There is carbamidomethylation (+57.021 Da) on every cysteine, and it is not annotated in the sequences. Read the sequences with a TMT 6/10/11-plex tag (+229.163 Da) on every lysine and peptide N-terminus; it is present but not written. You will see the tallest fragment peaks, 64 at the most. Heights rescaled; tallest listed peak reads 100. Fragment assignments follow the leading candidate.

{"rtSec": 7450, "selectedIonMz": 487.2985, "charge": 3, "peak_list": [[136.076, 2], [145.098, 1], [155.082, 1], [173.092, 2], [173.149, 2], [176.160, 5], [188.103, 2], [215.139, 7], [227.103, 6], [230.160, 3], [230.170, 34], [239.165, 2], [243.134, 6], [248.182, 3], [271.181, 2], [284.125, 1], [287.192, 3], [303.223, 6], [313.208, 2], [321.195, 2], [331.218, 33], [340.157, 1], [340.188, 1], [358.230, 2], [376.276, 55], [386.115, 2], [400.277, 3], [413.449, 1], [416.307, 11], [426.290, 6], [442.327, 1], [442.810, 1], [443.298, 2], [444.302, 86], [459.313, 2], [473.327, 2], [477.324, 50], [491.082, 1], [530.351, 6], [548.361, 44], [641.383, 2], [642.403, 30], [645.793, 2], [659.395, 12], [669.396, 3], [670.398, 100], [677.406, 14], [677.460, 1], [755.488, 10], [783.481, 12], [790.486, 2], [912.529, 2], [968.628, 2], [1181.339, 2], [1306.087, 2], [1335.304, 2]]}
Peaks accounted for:
  145.098 internal AT-28
  155.082 internal AT-18
  173.092 internal AT
  215.139 internal EL-28
  227.103 internal PE
  230.160 y2-18(2+)
  230.170 intact tag
  239.165 y2(2+)
  243.134 internal EL
  303.223 a1
  331.218 b1
  340.188 internal LPE
  376.276 y1
  416.307 a2
  426.290 b2-18
  444.302 b2
  459.313 y2-18
  477.324 y2
  530.351 y3-18
  548.361 y3
  642.403 a4
  659.395 y4-18
  670.398 b4
  677.406 y4
  755.488 a5
  783.481 b5
  790.486 y5
  912.529 b6
Call: TLPELEATK - 0.99
Formula: C60[13C]8H116N12[15N]2O20
Monoisotopic mass: 1458.8699 Da
Error: +2.6 ppm
Share of listed intensity explained: 91%
Bond coverage: 7 of 8
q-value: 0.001
From protein: Plectin (PLEC, Q15149)
Species: Homo sapiens
Specificity: one end was not made by the enzyme
Residues whose order the peaks leave open: P3-E4

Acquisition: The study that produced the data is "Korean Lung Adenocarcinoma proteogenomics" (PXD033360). The origin of the sample is Homo sapiens. The sample: material: lung tissue; clinical group: never-smoker lung adenocarcinoma without EGFR or ALK alteration; extract: tryptic peptides, high-pH reversed-phase fraction, global proteome; fraction: 12. Peptides were produced with trypsin as the protease. The spectra come from Q Exactive, and fragmentation was by HCD.